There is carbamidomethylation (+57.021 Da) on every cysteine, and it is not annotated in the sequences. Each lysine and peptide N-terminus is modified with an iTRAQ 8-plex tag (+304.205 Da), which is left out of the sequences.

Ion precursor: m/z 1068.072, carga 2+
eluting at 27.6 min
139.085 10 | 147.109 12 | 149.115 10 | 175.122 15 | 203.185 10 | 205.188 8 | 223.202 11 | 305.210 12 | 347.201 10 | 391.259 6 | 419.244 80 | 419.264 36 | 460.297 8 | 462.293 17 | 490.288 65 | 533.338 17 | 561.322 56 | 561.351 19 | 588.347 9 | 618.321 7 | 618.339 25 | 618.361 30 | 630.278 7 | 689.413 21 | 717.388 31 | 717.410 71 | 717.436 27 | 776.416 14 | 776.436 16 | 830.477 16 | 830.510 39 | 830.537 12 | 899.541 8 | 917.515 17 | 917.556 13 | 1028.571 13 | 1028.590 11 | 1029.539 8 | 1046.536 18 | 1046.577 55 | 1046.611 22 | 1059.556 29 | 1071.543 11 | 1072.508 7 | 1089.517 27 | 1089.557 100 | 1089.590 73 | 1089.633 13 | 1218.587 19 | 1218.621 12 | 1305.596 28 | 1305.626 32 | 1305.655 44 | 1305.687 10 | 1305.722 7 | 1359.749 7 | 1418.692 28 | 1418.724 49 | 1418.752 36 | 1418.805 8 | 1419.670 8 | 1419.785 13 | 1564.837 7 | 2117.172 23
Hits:
* NAAGVLSEPSESTGAITAR, 0.99
Modified residues: only the fixed ones; Calculated mass: 2134.1173 Da; Matched intensity: 48%; Cleavages seen: 12 of 18; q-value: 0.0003; Residues the ladder does not order: P9-E11, S12-T13, G14-I16, T17-A18
Ion assignments:
  1089.56 y_11
  717.41 b_5
  490.29 b_2
  561.32 b_3
  1046.58 b_8
  1418.72 y_14
  830.51 b_6
  419.26 b_1
  1305.63 y_13
  618.36 b_4
  1059.56 p-NH3++
  1218.59 y_12
  533.34 a_3
  462.29 a_2
  776.44 y_8
  175.12 y_1
  1028.57 b_8-H2O
  1071.54 y_11-H2O
  347.20 y_3
  588.35 y_6
  899.54 b_7-H2O
  1029.54 b_8-NH3
  1072.51 y_11-NH3
  391.26 a_1

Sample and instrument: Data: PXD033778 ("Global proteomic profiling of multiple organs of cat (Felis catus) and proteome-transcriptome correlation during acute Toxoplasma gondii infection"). This one is from Felis catus. Sample conditions: time: 7 days post-infection. The peptides result from digestion with trypsin. The measurements were made on TripleTOF 5600.